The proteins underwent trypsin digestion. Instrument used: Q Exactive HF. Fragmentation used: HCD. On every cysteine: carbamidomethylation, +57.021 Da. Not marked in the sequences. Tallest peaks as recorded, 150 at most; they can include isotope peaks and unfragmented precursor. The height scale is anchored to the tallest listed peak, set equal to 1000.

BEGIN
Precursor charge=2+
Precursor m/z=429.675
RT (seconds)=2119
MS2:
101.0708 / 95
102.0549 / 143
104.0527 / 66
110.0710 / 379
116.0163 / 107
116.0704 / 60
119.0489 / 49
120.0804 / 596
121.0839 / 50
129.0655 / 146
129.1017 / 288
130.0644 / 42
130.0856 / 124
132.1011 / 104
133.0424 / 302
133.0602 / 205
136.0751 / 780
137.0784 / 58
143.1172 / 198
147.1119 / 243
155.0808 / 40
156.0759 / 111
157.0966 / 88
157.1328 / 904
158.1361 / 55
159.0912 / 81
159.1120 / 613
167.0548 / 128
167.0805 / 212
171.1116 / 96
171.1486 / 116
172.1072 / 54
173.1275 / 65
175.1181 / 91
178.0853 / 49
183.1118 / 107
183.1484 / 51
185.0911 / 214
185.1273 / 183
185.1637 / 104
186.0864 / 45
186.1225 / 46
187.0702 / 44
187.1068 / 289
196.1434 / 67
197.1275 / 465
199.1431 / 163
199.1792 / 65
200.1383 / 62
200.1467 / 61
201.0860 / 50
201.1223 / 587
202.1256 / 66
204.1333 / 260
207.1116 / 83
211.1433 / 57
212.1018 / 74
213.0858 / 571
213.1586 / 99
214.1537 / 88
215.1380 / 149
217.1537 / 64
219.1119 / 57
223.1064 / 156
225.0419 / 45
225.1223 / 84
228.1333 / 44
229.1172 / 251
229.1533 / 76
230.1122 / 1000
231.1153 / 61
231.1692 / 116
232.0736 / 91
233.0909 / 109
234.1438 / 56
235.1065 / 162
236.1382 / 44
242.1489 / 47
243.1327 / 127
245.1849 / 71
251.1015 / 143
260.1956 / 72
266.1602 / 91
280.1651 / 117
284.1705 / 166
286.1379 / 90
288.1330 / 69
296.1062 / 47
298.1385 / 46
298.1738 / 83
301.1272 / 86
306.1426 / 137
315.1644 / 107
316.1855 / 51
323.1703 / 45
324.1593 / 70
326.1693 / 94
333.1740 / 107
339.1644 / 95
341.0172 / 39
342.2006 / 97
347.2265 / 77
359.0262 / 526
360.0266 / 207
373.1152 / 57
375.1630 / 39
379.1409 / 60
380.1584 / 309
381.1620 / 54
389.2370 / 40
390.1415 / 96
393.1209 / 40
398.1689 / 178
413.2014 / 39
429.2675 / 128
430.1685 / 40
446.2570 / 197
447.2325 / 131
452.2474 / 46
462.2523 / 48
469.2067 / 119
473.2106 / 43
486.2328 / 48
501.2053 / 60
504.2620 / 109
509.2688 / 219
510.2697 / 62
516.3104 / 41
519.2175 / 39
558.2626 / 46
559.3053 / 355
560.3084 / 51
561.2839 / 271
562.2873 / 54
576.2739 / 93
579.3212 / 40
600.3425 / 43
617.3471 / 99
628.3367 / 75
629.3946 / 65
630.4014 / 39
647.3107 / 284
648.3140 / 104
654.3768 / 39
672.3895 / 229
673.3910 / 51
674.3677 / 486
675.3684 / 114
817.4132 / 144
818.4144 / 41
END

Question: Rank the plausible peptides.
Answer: YSFACPN
Confidence: high, 95%

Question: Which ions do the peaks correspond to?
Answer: 120.0804 (immonium F), 121.0839 (immonium F iso1), 133.0424 (immonium C(cam)), 133.0602 (y1), 136.0751 (immonium Y), 137.0784 (immonium Y iso1), 212.1018 (y2-H2O), 213.0858 (y2-NH3), 223.1064 (a2), 230.1122 (y2), 231.1153 (y2 iso1), 233.0909 (b2-H2O), 251.1015 (b2), 288.1330 (internal SFA-H2O), 306.1426 (internal SFA), 373.1152 (y3-NH3), 379.1409 (internal FAC), 380.1584 (b3-H2O), 381.1620 (b3-H2O iso1), 390.1415 (y3), 398.1689 (b3), 469.2067 (b4)

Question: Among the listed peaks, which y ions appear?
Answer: y1, y2 and y3.

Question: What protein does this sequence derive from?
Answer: chitinase (LOC116307000, A0A6P8J0J2, Actinia tenebrosa), residues 405 to 411.

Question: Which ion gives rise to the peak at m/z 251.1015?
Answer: m/z 251.1015, ion b2, the first 2 residues (YS), charge 1+.

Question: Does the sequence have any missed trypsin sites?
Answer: No.